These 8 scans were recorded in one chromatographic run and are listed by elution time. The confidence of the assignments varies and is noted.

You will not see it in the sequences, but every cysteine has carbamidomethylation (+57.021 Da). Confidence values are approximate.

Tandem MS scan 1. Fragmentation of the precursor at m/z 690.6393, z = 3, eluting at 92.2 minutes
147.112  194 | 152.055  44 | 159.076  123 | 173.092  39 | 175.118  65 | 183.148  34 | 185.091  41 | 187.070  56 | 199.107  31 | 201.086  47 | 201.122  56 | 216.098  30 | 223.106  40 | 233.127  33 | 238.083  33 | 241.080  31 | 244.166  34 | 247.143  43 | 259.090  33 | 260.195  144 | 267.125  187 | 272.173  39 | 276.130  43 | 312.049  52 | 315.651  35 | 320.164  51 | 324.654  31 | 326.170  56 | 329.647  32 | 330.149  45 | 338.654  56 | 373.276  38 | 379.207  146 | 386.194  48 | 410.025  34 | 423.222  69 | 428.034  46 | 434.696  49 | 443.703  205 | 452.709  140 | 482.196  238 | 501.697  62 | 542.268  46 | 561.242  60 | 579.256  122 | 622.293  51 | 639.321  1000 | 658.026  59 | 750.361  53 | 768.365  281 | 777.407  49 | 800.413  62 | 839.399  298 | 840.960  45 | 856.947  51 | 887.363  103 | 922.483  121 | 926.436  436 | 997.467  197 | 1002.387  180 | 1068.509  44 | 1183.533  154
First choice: HTSSS[Phospho]PPIDAASAEPYGFR 70%; alternatively HTSS[Phospho]SPPIDAASAEPYGFR 15%; alternatively HTS[Phospho]SSPPIDAASAEPYGFR 10%; alternatively HT[Phospho]SSSPPIDAASAEPYGFR 5%
Annotated peaks under the best match:
m/z 639.321: y5
m/z 926.436: y8
m/z 839.399: y7
m/z 768.365: y6
m/z 482.196: b5-H3PO4
m/z 997.467: y9
m/z 1002.387: b9
m/z 1183.533: y11
m/z 379.207: y3
m/z 452.709: b9-H3PO4²⁺
m/z 159.076: int AS
m/z 887.363: b8
m/z 423.222: int PPID
m/z 175.118: y1
m/z 501.697: b9²⁺
m/z 187.070: int DA
m/z 338.654: b7-H3PO4²⁺
m/z 326.170: int PID
m/z 320.164: y5²⁺
m/z 622.293: y5-NH3
m/z 201.086: int AE
m/z 542.268: y4
m/z 1068.509: y10
m/z 173.092: int AE-CO

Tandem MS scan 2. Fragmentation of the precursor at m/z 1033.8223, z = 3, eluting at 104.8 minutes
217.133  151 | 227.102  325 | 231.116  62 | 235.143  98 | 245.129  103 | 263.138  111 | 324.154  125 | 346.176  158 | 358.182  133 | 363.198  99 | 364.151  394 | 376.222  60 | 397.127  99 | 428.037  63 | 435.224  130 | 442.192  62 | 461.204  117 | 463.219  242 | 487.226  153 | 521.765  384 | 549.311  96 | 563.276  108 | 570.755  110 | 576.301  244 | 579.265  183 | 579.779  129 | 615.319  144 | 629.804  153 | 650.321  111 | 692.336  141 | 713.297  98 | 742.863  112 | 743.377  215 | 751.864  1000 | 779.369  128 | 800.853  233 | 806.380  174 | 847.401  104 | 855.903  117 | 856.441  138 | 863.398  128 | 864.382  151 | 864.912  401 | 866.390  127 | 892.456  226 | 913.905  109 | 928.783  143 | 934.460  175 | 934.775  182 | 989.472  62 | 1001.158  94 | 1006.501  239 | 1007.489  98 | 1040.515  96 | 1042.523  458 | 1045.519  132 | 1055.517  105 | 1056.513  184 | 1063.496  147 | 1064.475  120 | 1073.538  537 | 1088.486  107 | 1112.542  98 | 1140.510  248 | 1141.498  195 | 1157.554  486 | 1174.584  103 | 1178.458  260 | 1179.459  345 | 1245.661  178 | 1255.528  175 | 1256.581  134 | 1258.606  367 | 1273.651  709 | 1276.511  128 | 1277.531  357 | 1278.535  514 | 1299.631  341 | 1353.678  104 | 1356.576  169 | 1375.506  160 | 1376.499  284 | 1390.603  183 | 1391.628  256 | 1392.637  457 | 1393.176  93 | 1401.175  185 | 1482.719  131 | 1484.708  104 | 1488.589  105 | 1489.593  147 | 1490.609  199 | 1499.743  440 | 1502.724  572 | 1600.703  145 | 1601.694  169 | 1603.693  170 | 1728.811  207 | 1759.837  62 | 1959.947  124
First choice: VTPSQEHLNGPLPEPFTN[Deamidated]GEIQKENS[Phospho]R 90%
Annotated peaks:
m/z 751.864: y13-H3PO4²⁺
m/z 1273.651: b12
m/z 1502.724: y13-H3PO4
m/z 1157.554: y10-H3PO4
m/z 1042.523: y9-H3PO4
m/z 1392.637: y24-H2O²⁺
m/z 1499.743: b14
m/z 864.912: y15-H3PO4²⁺
m/z 364.151: int FTN[Deamidated]
m/z 521.765: y9-H3PO4²⁺
m/z 1258.606: y11-H3PO4
m/z 227.102: int PE
m/z 1140.510: y9
m/z 1006.501: b9
m/z 800.853: y13²⁺
m/z 892.456: b8
m/z 743.377: y6-H3PO4
m/z 1728.811: y15-H3PO4
m/z 1401.175: y25-H3PO4²⁺
m/z 1245.661: a12
m/z 1255.528: y10
m/z 1356.576: y11
m/z 1601.694: y13+i
m/z 346.176: int PFT
m/z 487.226: y4-H3PO4
m/z 629.804: y11-H3PO4²⁺
m/z 217.133: int PF-CO
m/z 1600.703: y13
m/z 615.319: y5-H3PO4
m/z 692.336: int PSQEHL
m/z 358.182: y3-H3PO4
m/z 1045.519: b10-H2O
m/z 1482.719: b14-NH3
m/z 779.369: b7
m/z 324.154: int PEP
m/z 1959.947: b18
m/z 461.204: int PFTN[Deamidated]
m/z 570.755: y9²⁺
m/z 913.905: y15²⁺
m/z 1055.517: y19-H3PO4²⁺
m/z 1353.678: b13-NH3
m/z 245.129: int PF
m/z 713.297: y5
m/z 1001.158: parent-H3PO4³⁺
m/z 989.472: b9-NH3
m/z 442.192: int PSQE

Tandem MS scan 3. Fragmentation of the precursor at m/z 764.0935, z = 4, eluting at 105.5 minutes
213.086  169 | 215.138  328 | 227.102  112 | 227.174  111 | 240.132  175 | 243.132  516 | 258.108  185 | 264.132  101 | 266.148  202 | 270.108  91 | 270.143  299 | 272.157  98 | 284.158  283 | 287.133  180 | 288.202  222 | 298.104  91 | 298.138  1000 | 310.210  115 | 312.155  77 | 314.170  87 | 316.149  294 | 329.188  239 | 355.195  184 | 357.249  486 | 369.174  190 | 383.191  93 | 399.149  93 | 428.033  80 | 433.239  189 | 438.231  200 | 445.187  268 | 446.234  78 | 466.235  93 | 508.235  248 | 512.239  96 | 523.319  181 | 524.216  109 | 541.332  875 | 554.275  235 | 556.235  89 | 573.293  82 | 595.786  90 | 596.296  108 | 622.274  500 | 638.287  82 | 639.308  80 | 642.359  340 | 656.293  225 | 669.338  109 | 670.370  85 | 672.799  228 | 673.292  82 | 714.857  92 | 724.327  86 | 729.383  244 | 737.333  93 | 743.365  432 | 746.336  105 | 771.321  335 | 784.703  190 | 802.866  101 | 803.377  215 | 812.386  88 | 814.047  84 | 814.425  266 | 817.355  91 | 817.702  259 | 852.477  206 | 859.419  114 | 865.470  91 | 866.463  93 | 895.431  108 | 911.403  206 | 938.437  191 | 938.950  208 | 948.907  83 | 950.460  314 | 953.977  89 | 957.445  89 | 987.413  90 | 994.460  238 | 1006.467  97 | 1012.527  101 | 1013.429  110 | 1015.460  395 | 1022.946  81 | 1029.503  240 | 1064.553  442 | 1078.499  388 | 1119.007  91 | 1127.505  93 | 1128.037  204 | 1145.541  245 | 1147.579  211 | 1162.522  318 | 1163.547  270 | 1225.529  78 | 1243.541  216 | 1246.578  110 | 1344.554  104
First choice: DSLEASPVLEDNSSHKT[Phospho]PDS[Phospho]LEPSPLK picked at isotope +1 50%; alternatively DSLEASPVLEDNSS[Phospho]HKTPDS[Phospho]LEPSPLK picked at isotope +1 20%; alternatively DSLEASPVLEDNS[Phospho]SHKTPDS[Phospho]LEPSPLK picked at isotope +1 15%
Annotated peaks under the best match:
m/z 298.138: b3-H2O
m/z 541.332: y5
m/z 357.249: y3
m/z 1064.553: y10-H3PO4
m/z 1078.499: y19-H3PO4²⁺
m/z 1162.522: y10
m/z 950.460: y8
m/z 316.149: b3
m/z 284.158: int SPV
m/z 445.187: b4
m/z 852.477: y8-H3PO4
m/z 1128.037: y20-H3PO4²⁺
m/z 266.148: int SPV-H2O
m/z 355.195: int ASPV
m/z 523.319: y5-H2O
m/z 310.210: int PVL
m/z 1127.505: y19²⁺
m/z 817.355: y21³⁺
m/z 957.445: y17-H3PO4²⁺
m/z 314.170: int LEA
m/z 670.370: y6
m/z 948.907: y16²⁺
m/z 1225.529: y21²⁺

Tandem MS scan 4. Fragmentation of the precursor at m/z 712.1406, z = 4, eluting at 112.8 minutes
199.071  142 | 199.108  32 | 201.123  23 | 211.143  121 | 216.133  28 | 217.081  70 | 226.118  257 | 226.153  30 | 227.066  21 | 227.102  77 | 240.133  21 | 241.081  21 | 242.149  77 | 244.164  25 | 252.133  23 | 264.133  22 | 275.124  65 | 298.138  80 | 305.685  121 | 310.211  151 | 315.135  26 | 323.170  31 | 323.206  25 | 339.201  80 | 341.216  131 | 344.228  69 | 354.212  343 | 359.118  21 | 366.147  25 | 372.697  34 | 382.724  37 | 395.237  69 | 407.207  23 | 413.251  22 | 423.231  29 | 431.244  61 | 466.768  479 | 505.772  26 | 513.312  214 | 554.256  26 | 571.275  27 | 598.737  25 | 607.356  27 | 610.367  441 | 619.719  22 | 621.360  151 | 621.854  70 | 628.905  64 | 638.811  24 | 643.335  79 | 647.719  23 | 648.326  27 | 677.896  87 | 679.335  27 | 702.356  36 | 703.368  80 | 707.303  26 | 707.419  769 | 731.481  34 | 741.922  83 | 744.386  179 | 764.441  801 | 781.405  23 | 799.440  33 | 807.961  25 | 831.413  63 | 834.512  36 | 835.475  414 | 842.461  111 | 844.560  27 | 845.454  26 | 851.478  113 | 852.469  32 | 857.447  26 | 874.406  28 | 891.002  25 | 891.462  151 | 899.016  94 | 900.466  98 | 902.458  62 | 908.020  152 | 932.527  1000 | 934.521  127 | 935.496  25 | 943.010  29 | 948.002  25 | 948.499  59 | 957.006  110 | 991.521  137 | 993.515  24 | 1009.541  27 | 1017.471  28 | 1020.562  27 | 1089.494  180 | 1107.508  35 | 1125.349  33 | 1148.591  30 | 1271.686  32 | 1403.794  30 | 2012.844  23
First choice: none found

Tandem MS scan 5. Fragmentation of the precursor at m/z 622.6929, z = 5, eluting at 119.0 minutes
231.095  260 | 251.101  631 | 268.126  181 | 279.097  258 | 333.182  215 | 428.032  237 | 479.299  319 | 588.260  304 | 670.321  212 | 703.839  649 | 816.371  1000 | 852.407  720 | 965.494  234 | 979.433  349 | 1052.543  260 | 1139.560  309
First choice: TEATQGLDYVPSAGTIS[Phospho]PTSSLEEDKGFK picked at isotope +1 80%; alternatively TEATQGLDYVPSAGTISPT[Phospho]SSLEEDKGFK picked at isotope +1 5%
Annotated peaks under the best match:
m/z 816.371: b8
m/z 852.407: y7
m/z 703.839: y13-H3PO4²⁺
m/z 251.101: int DY-CO
m/z 979.433: b9
m/z 479.299: y4
m/z 1139.560: y10
m/z 588.260: b6
m/z 231.095: b2
m/z 279.097: int DY
m/z 965.494: y8

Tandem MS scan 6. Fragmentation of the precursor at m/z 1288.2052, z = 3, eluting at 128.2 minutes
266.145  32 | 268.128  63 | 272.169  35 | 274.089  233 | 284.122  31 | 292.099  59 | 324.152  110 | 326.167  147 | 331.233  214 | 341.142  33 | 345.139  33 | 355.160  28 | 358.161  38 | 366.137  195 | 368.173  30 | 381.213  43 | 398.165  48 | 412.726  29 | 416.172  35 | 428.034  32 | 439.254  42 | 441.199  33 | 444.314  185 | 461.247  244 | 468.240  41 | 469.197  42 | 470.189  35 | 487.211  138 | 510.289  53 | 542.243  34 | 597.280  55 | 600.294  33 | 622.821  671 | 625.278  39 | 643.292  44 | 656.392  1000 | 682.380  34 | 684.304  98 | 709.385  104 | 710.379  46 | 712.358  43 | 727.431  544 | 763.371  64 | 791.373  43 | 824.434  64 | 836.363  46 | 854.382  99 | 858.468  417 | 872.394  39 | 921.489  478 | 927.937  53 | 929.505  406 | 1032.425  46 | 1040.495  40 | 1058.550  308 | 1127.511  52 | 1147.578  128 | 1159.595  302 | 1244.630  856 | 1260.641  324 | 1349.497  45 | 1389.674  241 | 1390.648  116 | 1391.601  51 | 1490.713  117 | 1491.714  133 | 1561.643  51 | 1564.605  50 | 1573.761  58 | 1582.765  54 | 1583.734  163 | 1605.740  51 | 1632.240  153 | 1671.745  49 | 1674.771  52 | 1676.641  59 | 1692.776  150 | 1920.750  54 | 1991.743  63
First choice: IDEPSTPYHSMM[Oxidation]GDDEDACSDTETTEAMAPDILAK picked at isotope +3 50%; alternatively IDEPSTPYHSM[Oxidation]MGDDEDACSDTETTEAMAPDILAK picked at isotope +3 45%
Annotated peaks under the best match:
m/z 656.392: y6
m/z 727.431: y7
m/z 858.468: y8
m/z 929.505: y9
m/z 1260.641: y12
m/z 1058.550: y10
m/z 1159.595: y11
m/z 1389.674: y13
m/z 331.233: y3
m/z 444.314: y4
m/z 1692.776: y16
m/z 326.167: int PDI
m/z 1491.714: y14+i
m/z 1490.713: y14
m/z 510.289: int PDILA
m/z 1127.511: b10
m/z 1674.771: y16-H2O
m/z 1605.740: y15
m/z 643.292: b6
m/z 439.254: int PDIL
m/z 625.278: b6-H2O
m/z 358.161: b3
m/z 542.243: b5
m/z 284.122: int APD

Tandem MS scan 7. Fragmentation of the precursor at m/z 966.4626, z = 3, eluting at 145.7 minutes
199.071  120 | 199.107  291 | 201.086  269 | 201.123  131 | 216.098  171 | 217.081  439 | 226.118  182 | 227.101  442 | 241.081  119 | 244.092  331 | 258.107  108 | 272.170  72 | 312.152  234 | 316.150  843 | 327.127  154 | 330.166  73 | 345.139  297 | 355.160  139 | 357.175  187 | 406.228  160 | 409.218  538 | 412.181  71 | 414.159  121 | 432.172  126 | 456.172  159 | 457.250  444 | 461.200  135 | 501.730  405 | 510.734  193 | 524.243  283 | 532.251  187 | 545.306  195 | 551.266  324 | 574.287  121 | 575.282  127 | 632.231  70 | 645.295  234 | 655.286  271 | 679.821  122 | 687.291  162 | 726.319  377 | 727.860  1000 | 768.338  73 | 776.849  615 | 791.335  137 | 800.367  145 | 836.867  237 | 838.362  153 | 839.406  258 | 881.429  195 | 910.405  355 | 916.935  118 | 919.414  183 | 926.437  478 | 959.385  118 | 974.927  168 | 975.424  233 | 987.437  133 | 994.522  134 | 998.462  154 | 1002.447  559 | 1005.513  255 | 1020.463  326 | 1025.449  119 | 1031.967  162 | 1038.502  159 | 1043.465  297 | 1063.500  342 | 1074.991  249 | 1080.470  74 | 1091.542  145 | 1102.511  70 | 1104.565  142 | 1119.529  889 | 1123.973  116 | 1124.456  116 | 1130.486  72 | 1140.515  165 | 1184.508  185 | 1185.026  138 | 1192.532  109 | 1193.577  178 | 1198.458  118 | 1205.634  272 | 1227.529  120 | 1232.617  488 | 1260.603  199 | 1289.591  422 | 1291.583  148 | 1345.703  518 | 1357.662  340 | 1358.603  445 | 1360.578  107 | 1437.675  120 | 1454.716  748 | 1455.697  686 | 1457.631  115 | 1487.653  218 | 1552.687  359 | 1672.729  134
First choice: PPPPGEESQTVILPPGWQSYLS[Phospho]PQGR 65%; alternatively PPPPGEESQTVILPPGWQS[Phospho]YLSPQGR 25%
Annotated peaks under the best match:
m/z 727.860: y13-H3PO4²⁺
m/z 1119.529: b11
m/z 1454.716: y13-H3PO4
m/z 776.849: y13²⁺
m/z 1002.447: b10-H2O
m/z 1345.703: b13
m/z 1232.617: b12
m/z 1358.603: y11
m/z 457.250: y4
m/z 1552.687: y13
m/z 1357.662: y12-H3PO4
m/z 1020.463: b10
m/z 345.139: int ESQ
m/z 1260.603: y11-H3PO4
m/z 881.429: y15-NH3²⁺
m/z 919.414: b9
m/z 327.127: int ESQ-H2O
m/z 1091.542: a11
m/z 987.437: y8
m/z 575.282: b6
m/z 768.338: y13-NH3²⁺
m/z 1102.511: b11-NH3

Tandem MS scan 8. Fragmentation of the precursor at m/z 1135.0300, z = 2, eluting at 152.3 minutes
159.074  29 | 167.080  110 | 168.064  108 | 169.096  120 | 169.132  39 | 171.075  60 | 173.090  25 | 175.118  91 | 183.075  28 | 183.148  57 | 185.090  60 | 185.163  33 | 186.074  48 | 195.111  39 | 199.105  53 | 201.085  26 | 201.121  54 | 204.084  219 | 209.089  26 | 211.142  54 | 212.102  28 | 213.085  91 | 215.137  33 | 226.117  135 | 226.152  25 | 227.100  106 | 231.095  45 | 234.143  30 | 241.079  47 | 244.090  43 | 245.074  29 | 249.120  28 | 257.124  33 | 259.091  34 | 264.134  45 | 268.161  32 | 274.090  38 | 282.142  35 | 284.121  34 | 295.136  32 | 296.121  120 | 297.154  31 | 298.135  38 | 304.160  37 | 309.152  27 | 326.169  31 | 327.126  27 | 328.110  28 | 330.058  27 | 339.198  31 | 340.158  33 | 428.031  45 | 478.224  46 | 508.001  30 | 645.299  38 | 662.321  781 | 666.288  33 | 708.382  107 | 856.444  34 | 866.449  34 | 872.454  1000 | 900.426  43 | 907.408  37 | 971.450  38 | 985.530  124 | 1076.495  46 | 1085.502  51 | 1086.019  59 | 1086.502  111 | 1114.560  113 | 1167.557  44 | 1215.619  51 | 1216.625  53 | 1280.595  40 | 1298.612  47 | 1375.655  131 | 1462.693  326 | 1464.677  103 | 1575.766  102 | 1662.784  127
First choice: VLS[Phospho]PESLSCTEIPIPFNER picked at isotope +1 98%
Annotated peaks:
m/z 872.454: y7
m/z 662.321: y5
m/z 1462.693: y12
m/z 1375.655: y11
m/z 1662.784: y14
m/z 985.530: y8
m/z 1114.560: y9
m/z 708.382: b7-H3PO4
m/z 227.100: int PE
m/z 1575.766: y13
m/z 175.118: y1
m/z 213.085: int TE-H2O
m/z 183.148: int IP-CO
m/z 211.142: int IP
m/z 201.121: int SL
m/z 199.105: int PE-CO
m/z 1216.625: y10+i
m/z 1215.619: y10
m/z 1298.612: b12-H3PO4
m/z 1076.495: y18-NH3²⁺
m/z 231.095: int TE
m/z 244.090: int NE
m/z 645.299: y5-NH3
m/z 304.160: y2
m/z 185.163: a2
m/z 209.089: int PE-H2O

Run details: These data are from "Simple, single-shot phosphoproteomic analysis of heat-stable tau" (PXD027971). The study covers Macaca mulatta and Rattus norvegicus. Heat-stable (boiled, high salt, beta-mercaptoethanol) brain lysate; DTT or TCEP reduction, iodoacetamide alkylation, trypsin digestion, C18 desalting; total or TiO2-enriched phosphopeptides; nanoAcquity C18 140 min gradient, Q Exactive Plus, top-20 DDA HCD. Sample details: material: dorsolateral prefrontal cortex; time: 7 years of age; age group: young; extract: heat-stable fraction, TiO2 phosphopeptide enrichment. Digestion enzyme: trypsin.